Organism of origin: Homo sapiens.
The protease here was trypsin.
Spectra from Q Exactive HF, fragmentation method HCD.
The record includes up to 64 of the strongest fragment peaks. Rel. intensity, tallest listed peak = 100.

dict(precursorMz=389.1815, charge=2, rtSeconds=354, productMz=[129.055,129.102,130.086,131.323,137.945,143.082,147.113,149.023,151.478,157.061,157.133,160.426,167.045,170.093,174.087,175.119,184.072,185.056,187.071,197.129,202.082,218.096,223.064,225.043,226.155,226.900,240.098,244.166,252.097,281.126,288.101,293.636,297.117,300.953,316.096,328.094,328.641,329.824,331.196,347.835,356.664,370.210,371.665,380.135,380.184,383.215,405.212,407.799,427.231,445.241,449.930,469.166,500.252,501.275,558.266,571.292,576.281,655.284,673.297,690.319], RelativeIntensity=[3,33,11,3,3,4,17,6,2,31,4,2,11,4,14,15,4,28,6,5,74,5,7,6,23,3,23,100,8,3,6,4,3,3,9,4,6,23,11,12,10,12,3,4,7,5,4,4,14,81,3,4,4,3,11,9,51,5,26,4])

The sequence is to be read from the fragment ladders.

From precursor m/z 389.1815 and charge 2+, the neutral mass comes to 776.348 Da.

y-ion series, C-terminus onward, starting at 19.018 (water plus a proton):
y1 147.113: +128.095 = K
y2 244.166: +97.053 = P
y3 331.196: +87.030 = S
y 445.241: +114.045 = maybe N, or G + G
y 576.281: +131.040 = M
y 690.319: +114.038 = N
The last y ion falls 87.04 short of MH+, which corresponds to S

These steps get as far as SNM<114.045>SPK, leaving the gaps open.

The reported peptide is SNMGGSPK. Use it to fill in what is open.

GG accounts for the 114.045 gap (calc. 114.043).
Calculated mass 776.349 Da; observed 776.348 Da.

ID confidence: secure
Explained peaks: 129.102 is y1-H2O | 130.086 is y1-NH3 | 147.113 is y1 | 174.087 is a2 | 184.072 is b2-H2O | 185.056 is b2-NH3 | 202.082 is b2 | 226.155 is y2-H2O | 244.166 is y2 | 316.096 is b3-NH3 | 331.196 is y3 | 370.210 is y4-H2O | 427.231 is y5-H2O | 445.241 is y5 | 558.266 is y6-H2O | 576.281 is y6 | 673.297 is y7-NH3 | 690.319 is y7